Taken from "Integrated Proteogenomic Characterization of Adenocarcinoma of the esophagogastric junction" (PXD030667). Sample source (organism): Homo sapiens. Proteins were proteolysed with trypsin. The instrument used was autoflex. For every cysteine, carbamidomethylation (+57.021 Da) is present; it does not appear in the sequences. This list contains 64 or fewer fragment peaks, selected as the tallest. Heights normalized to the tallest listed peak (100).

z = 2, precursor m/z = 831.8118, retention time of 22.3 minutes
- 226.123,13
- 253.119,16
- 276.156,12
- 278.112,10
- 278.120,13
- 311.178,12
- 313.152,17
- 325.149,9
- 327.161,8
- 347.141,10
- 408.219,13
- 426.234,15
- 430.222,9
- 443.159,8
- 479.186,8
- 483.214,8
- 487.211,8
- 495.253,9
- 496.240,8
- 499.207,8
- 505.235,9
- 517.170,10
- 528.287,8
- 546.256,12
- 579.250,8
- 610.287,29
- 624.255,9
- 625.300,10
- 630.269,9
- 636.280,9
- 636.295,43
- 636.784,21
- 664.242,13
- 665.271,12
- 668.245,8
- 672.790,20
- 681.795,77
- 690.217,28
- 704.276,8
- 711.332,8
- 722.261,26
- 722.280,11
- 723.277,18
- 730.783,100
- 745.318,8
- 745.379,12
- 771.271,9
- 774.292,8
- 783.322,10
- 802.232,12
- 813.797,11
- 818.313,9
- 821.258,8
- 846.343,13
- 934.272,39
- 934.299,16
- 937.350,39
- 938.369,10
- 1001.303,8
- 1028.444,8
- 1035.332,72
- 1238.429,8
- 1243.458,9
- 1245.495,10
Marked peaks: y_2 (276.156), y_3 (443.159), y_5 (690.217), y_7 (934.299), y_8 (1035.332), y_12++ (730.783), y_13++ (774.292), y_6-NH3 (802.232), y_8-H3PO4 (937.350), y_12-H3PO4++ (681.795), y_12-NH3++ (722.280), b_6-H2O (610.287), b_7-H2O (711.332), internal SPQ (313.152), internal PQSL (426.234)
Best match: DSPQSLTDESCS(ph)EK
Conf.: favoured, 70%
Lower-ranked matches: DSPQSLTDES(ph)CSEK (outside chance, 25%)
The doubt is over which residue is modified.
From protein: Melanophilin (MLPH, Q9BV36)
Species: Homo sapiens
Precursor neutral mass: 1661.609 Da